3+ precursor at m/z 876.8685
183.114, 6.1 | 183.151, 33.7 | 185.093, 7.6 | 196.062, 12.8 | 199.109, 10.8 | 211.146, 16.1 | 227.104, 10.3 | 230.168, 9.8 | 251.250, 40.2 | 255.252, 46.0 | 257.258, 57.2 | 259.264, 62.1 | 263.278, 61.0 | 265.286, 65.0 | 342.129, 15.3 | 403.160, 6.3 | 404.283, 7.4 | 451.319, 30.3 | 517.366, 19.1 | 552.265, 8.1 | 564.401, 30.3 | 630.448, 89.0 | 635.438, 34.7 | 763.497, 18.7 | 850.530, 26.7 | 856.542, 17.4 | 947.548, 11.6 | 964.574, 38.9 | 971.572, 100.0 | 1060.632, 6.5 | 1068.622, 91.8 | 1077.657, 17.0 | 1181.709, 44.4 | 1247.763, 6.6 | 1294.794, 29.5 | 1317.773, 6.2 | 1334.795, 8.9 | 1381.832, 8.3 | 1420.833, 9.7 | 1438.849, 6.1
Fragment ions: y1 at 451.319 | y2 at 564.401 | y3 at 635.438 | y4 at 763.497 | y5 at 850.530 | y6 at 964.574 | y7 at 1077.657 | y9 at 1247.763 | y10 at 1334.795 | b1 at 404.283 | b2 at 517.366 | b3 at 630.448 | b5 at 856.542 | b6 at 971.572 | b7 at 1068.622 | b8 at 1181.709 | b9 at 1294.794 | b10 at 1381.832 | b11 at 1438.849 | y6-NH3 at 947.548 | y7-NH3 at 1060.632 | y10-NH3 at 1317.773 | b11-H2O at 1420.833 | int(PE-CO) at 199.109 | int(LP) at 211.146 | int(PE) at 227.104 | int(PED) at 342.129 | int(PEDPL) at 552.265
Peptide call: (+304.21)-VLLPEDPLISGLLNSQALK(+304.21)
Confidence: 99%
Close rivals: none in contention
Molecular formula: C108[13C]14H208N24[15N]4O34 | Monoisotopic mass: 2627.5759 Da | Precursor mass error: +3.0 ppm | Share of listed intensity explained: 64% | Bonds covered: 17 of 18 | Precursor neutral mass: 2627.584 Da | Order not fixed by the main ion series: P4-E5

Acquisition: The sample comes from Cricetulus griseus. The enzyme used for digestion was trypsin. Recorded on timsTOF Pro.